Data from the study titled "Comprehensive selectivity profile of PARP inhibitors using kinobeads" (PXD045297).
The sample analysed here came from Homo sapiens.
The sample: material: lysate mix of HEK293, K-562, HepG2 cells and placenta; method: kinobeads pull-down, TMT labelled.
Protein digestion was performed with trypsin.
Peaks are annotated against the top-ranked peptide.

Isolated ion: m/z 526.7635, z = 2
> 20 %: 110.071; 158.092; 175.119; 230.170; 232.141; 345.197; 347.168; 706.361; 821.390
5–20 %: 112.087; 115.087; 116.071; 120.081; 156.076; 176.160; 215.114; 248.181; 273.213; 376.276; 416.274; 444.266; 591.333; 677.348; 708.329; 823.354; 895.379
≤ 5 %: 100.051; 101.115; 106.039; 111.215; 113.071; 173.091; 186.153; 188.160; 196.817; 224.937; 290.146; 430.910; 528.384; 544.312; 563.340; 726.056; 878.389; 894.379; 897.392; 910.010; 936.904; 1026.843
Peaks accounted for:
* 175.119 = y1 +R
* 232.141 = y2 +G
* 347.168 = y3 +D
* 708.329 = y6 +VFD
* 345.197 = b1 +(tmt)-D
* 444.266 = b2 +V
* 591.333 = b3 +F
* 706.361 = b4 +D
* 821.390 = b5 +D
* 158.092 = y1-NH3
* 215.114 = y2-NH3
* 416.274 = a2
* 563.340 = a3
* 112.087 = immonium R-NH3
* 120.081 = immonium F
* 230.170 = tag ion
Candidates, best first:
* (tmt)-DVFDDGR (0.98)
Elemental formula: C42[13C]4H70N11[15N]O16
Intensity explained: 71%
Protein match: Ribosomal protein S6 kinase alpha-6 (RPS6KA6, Q9UK32)
Protein positions: 485-491
Taxon: Homo sapiens
Order not shown by the fragments: none